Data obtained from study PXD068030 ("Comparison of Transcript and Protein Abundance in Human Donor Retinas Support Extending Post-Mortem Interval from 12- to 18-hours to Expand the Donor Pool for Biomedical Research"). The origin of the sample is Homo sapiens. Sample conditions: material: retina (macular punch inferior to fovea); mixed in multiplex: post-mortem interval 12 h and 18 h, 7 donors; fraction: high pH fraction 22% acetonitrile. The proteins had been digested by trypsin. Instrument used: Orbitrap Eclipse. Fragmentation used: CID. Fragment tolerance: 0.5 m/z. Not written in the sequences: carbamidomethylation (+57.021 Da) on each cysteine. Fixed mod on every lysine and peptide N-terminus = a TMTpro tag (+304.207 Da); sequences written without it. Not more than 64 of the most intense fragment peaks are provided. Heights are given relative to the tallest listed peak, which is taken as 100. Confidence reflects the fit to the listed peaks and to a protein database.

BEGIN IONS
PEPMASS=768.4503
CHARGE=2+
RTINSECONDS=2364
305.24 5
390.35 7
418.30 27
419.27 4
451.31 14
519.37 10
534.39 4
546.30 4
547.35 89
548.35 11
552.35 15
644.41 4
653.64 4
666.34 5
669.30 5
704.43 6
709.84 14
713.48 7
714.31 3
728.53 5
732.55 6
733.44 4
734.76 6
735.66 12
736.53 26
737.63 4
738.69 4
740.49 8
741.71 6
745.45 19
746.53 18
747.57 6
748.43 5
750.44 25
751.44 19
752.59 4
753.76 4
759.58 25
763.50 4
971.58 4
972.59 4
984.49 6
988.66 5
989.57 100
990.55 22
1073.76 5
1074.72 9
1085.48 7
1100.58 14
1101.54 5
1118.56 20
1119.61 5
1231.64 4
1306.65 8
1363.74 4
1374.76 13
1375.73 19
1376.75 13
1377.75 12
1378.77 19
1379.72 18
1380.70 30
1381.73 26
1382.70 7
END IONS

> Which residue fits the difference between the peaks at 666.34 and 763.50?
Gap of 97.16 observed, consistent with residue mass 97.05 for proline (P).

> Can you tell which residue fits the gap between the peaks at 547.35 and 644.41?
Here the gap is 97.06, a match for proline (P) with its residue mass of 97.05.

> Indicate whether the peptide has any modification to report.
No, there is none to report.

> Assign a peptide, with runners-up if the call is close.
LEPEPNTK [0.99]

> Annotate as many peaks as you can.
y1 451.31; y2 552.35; y3 666.34; y4 763.50; y6 989.57; y7 1118.56; b1 418.30; b2 547.35; b3 644.41; b6 984.49; b7 1085.48; y2-H2O 534.39; y6-H2O 971.58; y7-H2O 1100.58; a1 390.35; a2 519.37; y4-H2O or a4 745.45; prec-H2O^2 759.58; b1 isotope 419.27; b2 isotope 548.35; y6 isotope 990.55; y7 isotope 1119.61